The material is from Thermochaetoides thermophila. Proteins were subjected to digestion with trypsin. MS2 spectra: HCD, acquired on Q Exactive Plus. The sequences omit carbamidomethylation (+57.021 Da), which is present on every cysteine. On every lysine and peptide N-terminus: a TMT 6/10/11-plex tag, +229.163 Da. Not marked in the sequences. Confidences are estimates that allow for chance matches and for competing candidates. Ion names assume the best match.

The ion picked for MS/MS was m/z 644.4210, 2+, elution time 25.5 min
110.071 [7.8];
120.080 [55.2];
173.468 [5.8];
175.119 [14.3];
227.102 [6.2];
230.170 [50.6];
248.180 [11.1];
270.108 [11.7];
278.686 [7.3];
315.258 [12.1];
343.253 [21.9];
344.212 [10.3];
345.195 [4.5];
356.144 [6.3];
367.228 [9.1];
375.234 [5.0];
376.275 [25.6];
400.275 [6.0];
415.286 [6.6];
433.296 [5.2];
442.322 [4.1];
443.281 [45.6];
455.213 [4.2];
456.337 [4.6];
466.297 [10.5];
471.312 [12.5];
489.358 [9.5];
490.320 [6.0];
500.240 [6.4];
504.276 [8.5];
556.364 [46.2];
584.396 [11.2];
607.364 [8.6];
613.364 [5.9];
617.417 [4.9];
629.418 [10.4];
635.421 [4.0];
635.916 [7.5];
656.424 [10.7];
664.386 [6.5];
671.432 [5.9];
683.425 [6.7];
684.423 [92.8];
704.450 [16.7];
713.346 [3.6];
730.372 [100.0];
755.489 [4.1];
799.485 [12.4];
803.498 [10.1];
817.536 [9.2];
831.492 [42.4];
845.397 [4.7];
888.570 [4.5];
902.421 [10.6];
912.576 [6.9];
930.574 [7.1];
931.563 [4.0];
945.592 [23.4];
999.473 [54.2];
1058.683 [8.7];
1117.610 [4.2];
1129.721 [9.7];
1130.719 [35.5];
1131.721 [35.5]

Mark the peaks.
y_1 at 376.275; y_2 at 489.358; y_3 at 617.417; y_4 at 704.450; y_5 at 817.536; y_6 at 888.570; y_7 at 945.592; b_1 at 343.253; b_2 at 400.275; b_3 at 471.312; b_4 at 584.396; b_5 at 671.432; b_6 at 799.485; b_7 at 912.576; y_4-NH3^2 at 344.212; a_1 at 315.258; p-H2O^2 at 635.421; p-NH3^2 at 635.916; cleaved tag at 230.170

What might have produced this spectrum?
1) LGALSQLK [0.99]
Likely also present: NVIQFVPGDPEEVTR, 3+, precursor 643.68. Ions: y_1 at 175.119; y_3 at 375.234; b_2 at 443.281; y_4 at 504.276; b_3 at 556.364; b_4 at 684.423; y_6 at 730.372; b_5 at 831.492; y_7 at 845.397; y_8 at 902.421; y_9 at 999.473